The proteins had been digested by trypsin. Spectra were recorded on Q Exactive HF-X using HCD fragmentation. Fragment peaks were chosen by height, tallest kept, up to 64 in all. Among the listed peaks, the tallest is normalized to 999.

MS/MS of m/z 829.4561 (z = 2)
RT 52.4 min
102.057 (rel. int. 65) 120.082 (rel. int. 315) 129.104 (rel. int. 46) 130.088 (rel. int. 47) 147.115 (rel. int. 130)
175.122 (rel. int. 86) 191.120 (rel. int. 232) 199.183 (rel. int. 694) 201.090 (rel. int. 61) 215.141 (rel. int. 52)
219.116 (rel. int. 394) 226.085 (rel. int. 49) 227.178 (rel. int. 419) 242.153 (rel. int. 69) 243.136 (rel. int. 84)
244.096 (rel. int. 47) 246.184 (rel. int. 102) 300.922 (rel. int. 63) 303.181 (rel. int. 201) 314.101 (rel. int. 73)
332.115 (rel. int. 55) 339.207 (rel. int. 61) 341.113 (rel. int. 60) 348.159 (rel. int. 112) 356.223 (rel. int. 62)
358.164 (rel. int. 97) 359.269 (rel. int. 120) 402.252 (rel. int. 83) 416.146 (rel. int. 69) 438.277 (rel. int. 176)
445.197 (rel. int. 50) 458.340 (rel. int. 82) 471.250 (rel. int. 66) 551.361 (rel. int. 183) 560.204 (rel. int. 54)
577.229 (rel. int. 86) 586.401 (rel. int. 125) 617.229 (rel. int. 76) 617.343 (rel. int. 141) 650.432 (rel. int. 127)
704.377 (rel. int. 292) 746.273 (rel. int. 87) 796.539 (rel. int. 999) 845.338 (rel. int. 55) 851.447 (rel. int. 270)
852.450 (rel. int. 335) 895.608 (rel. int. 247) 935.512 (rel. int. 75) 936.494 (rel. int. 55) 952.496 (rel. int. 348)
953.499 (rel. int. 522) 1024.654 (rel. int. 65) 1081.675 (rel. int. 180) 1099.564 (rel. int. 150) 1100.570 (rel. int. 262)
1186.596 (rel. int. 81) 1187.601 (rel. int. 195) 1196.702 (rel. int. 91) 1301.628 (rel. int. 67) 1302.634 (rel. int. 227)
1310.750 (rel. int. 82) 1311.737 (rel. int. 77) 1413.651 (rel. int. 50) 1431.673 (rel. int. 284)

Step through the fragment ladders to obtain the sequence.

The uncharged mass of the precursor at m/z 829.4561 (2+) is 1656.898 Da.

y series, read from the C-terminus, beginning at water plus a proton (19.018):
y1 147.115: +128.097 = K
y2 246.184: +99.069 = V
y3 359.269: +113.085 = L/I
y4 458.340: +99.071 = V
y 586.401: +128.061 = a gap consistent with Q, or A + G
y 796.539: +210.138 = a gap consistent with L/I + P
y 895.608: +99.069 = V
y 1024.654: +129.046 = E
y 1081.675: +57.021 = G
y 1196.702: +115.027 = D
y 1310.750: +114.048 = N
Gap between the last y ion and the whole peptide (MH+): 347.15 = a stretch of undetermined residues

Start at 1.007 (a proton) and follow the b series from the N-terminus:
b2 219.116: +218.109 = a gap consistent with A + F
b3 348.159: +129.043 = E
b5 577.229: +229.070 = a gap consistent with D + N

Partial sequence: [gap 218.109]ENDGEV[gap 210.138][gap 128.061]VLVK. L is written for L/I.

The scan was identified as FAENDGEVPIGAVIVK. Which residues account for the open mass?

The gap of 218.109 is FA, calculated 218.106.
The gap of 210.138 is PI, calculated 210.137.
The gap of 128.061 is GA, calculated 128.059.
Calculated mass 1656.872 Da; observed 1656.898 Da.

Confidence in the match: 99%
Fragment matches: {"y(8)": 796.539, "b(2)": 219.116, "imm(F)": 120.082, "y(9)": 895.608, "a(2)": 191.120, "internal PIGAVI": 551.361, "y(11)": 1081.675, "internal PIGAV": 438.277, "y(1)": 147.115, "y(6)": 586.401, "y(3)": 359.269, "b(3)": 348.159, "y(2)": 246.184, "y(12)": 1196.702, "b(7)-NH3": 746.273, "b(5)": 577.229, "y(4)": 458.340, "y(13)": 1310.750, "b(6)-NH3": 617.229, "internal ENDG": 416.146, "internal IGA": 242.153, "y(10)": 1024.654, "imm(E)": 102.057, "internal PIGA": 339.207, "b(8)-NH3": 845.338, "b(5)-NH3": 560.204, "y(1)-NH3": 130.088, "y(1)-H2O": 129.104}
Apparently also in the isolation window: LLEDSFTFSSQVGAR (2+, m/z 828.92): y(1) 175.122, b(2) 227.178, y(3) 303.181, b(3) 356.223, y(4) 402.252, b(4) 471.250, y(6) 617.343, y(7) 704.377, y(8) 851.447, y(9) 952.496, y(10) 1099.564, y(11) 1186.596, y(12) 1301.628